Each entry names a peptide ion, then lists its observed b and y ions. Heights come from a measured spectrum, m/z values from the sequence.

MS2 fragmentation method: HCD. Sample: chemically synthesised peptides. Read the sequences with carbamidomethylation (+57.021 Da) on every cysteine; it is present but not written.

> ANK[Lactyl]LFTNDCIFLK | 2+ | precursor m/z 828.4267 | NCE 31
'147.11': 256 = y1
'186.09': 135 = b2
'260.20': 69 = y2
'386.20': 1000 = b3
'407.27': 208 = y3
'499.29': 23 = b4
'520.35': 89 = y4
'568.76': 19 = b9^2+
'635.83': 33 = y10^2+
'646.36': 12 = b5
'680.38': 29 = y5
'698.83': 18 = b11^2+
'792.91': 8 = y12^2+
'795.41': 46 = y6
'1249.59': 11 = b10
'1270.65': 22 = y10
'1396.66': 13 = b11

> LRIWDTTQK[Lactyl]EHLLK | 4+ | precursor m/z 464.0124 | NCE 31
'147.11': 953 = y1
'187.14': 114 = y3^2+
'255.67': 18 = y4^2+
'260.20': 581 = y2
'270.19': 1000 = b2
'285.18': 322 = b4^2+
'320.19': 206 = y5^2+
'342.70': 353 = b5^2+
'356.87': 165 = y8^3+
'373.28': 202 = y3
'383.28': 568 = b3
'390.56': 20 = y9^3+
'393.22': 271 = b6^2+
'420.25': 283 = y6^2+
'484.28': 482 = y7^2+
'510.34': 267 = y4
'534.81': 705 = y8^2+
'569.36': 438 = b4
'585.33': 217 = y9^2+
'639.38': 205 = y5
'642.84': 237 = y10^2+
'684.38': 848 = b5
'740.88': 18 = b11^2+
'785.43': 243 = b6
'797.42': 26 = b12^2+
'839.50': 398 = y6
'886.48': 54 = b7
'967.56': 133 = y7
'1068.60': 125 = y8

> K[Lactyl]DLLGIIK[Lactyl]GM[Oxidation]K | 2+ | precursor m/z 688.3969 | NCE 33
'147.11': 202 = y1
'294.15': 64 = y2
'316.15': 745 = b2
'351.17': 211 = y3
'429.23': 1000 = b3
'542.32': 44 = b4
'551.29': 196 = y4
'599.34': 42 = b5
'664.37': 244 = y5
'834.48': 684 = y7
'947.56': 348 = y8
'1060.64': 155 = y9
'1175.67': 53 = y10

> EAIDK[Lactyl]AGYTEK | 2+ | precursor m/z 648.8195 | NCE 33
'147.11': 129 = y1
'201.09': 447 = b2
'276.16': 113 = y2
'314.17': 22 = b3
'377.20': 282 = y3
'429.20': 21 = b4
'434.72': 60 = y7^2+
'492.24': 34 = y8^2+
'540.27': 104 = y4
'548.78': 34 = y9^2+
'597.29': 634 = y5
'629.31': 12 = b5
'668.33': 782 = y6
'868.44': 401 = y7
'983.47': 1000 = y8
'1096.55': 260 = y9
'1167.59': 26 = y10